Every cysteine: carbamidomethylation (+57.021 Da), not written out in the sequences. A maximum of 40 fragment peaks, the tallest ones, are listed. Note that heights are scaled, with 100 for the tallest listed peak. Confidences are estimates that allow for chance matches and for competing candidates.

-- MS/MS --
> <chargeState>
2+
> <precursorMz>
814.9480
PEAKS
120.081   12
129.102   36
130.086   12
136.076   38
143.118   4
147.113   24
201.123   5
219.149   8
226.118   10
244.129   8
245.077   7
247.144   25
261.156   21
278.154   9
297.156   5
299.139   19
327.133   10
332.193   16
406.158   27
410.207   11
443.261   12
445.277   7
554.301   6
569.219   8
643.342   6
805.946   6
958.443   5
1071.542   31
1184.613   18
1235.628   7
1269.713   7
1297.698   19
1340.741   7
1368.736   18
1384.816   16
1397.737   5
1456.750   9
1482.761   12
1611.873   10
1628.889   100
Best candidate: EDLTEVRDLLLANK (prob. 0.99)
Modifications: none
Theoretical neutral mass: 1627.8781 Da
Precursor error: +2.1 ppm
Bonds covered: 6 of 13
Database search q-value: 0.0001
Organism: Danio rerio
Peak annotations: 1628.889 [parent], 129.102 [y1-H2O], 147.113 [y1], 261.156 [y2], 1297.698 [b11], 1368.736 [b12], 1184.613 [b10], 332.193 [y3], 1384.816 [y12], 130.086 [y1-NH3], 244.129 [y2-NH3], 245.077 [b2], 1340.741 [a12], 445.277 [y4], 805.946 [parent-H2O++], 958.443 [b8]

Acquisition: Organism: Danio rerio. Recorded for this sample: material: larval heads. Protease used: trypsin. Instrument | Q Exactive. These are deconvoluted peaks, so an ion of higher charge, the precursor included, can appear at its 1+ m/z.